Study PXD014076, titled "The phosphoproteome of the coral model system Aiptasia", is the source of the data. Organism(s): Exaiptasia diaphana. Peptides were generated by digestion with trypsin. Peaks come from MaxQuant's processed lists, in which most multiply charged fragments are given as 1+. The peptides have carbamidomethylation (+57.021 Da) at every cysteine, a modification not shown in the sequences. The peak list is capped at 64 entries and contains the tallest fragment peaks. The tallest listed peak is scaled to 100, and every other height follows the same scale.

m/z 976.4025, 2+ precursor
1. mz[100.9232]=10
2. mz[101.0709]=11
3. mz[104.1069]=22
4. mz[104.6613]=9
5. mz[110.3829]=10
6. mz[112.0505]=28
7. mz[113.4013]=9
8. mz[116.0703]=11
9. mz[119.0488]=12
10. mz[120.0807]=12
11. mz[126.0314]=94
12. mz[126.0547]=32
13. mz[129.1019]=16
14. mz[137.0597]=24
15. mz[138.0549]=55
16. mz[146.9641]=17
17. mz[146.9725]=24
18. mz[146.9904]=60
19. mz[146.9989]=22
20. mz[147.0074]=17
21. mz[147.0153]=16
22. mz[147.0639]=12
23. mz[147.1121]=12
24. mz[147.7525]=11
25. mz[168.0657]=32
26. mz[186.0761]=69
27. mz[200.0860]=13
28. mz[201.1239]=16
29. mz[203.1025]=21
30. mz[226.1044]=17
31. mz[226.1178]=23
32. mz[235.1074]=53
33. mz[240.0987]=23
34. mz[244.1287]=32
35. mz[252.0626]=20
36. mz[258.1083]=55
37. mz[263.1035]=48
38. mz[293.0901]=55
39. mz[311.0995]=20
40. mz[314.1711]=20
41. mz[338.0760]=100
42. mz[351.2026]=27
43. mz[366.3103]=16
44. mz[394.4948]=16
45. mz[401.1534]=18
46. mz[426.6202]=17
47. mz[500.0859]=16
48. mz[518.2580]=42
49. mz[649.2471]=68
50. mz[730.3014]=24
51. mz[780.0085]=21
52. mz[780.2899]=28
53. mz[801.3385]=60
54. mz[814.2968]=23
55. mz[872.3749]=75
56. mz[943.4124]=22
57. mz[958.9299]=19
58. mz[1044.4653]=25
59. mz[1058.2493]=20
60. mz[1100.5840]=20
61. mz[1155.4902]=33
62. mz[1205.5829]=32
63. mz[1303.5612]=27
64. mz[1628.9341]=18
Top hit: DFEQEMQTAAASSS(ph)LEK
Posterior probability: 60%
Not ruled out: DFEQEMQTAAASS(ph)SLEK (prob. 25%); DFEQEMQTAAAS(ph)SSLEK (prob. 10%)
Source protein: Actin (A0A913Y8A7)
Residues: 223-239
Protein's organism: Exaiptasia diaphana
Measured neutral mass: 1950.790 Da
Annotation for the first candidate:
1. mz[100.9232]=10 <unknown>
2. mz[101.0709]=11 <immonium Q>
3. mz[104.1069]=22 <unknown>
4. mz[104.6613]=9 <unknown>
5. mz[110.3829]=10 <unknown>
6. mz[112.0505]=28 <unknown>
7. mz[113.4013]=9 <unknown>
8. mz[116.0703]=11 <unknown>
9. mz[119.0488]=12 <unknown>
10. mz[120.0807]=12 <immonium F>
11. mz[126.0314]=94 <unknown>
12. mz[126.0547]=32 <unknown>
13. mz[129.1019]=16 <y1-H2O>
14. mz[137.0597]=24 <unknown>
15. mz[138.0549]=55 <unknown>
16. mz[146.9641]=17 <unknown>
17. mz[146.9725]=24 <unknown>
18. mz[146.9904]=60 <unknown>
19. mz[146.9989]=22 <unknown>
20. mz[147.0074]=17 <unknown>
21. mz[147.0153]=16 <unknown>
22. mz[147.0639]=12 <unknown>
23. mz[147.1121]=12 <y1>
24. mz[147.7525]=11 <unknown>
25. mz[168.0657]=32 <unknown>
26. mz[186.0761]=69 <unknown>
27. mz[200.0860]=13 <unknown>
28. mz[201.1239]=16 <unknown>
29. mz[203.1025]=21 <unknown>
30. mz[226.1044]=17 <unknown>
31. mz[226.1178]=23 <TAA-H2O internal>
32. mz[235.1074]=53 <a2>
33. mz[240.0987]=23 <unknown>
34. mz[244.1287]=32 <TAA internal>
35. mz[252.0626]=20 <unknown>
36. mz[258.1083]=55 <unknown>
37. mz[263.1035]=48 <b2>
38. mz[293.0901]=55 <unknown>
39. mz[311.0995]=20 <unknown>
40. mz[314.1711]=20 <unknown>
41. mz[338.0760]=100 <unknown>
42. mz[351.2026]=27 <unknown>
43. mz[366.3103]=16 <unknown>
44. mz[394.4948]=16 <unknown>
45. mz[401.1534]=18 <unknown>
46. mz[426.6202]=17 <unknown>
47. mz[500.0859]=16 <unknown>
48. mz[518.2580]=42 <unknown>
49. mz[649.2471]=68 <b5>
50. mz[730.3014]=24 <y6>
51. mz[780.0085]=21 <unknown>
52. mz[780.2899]=28 <b6>
53. mz[801.3385]=60 <y7>
54. mz[814.2968]=23 <unknown>
55. mz[872.3749]=75 <y8>
56. mz[943.4124]=22 <y9>
57. mz[958.9299]=19 <unknown>
58. mz[1044.4653]=25 <y10>
59. mz[1058.2493]=20 <unknown>
60. mz[1100.5840]=20 <unknown>
61. mz[1155.4902]=33 <y11-NH3>
62. mz[1205.5829]=32 <y12-H3PO4>
63. mz[1303.5612]=27 <y12>
64. mz[1628.9341]=18 <unknown>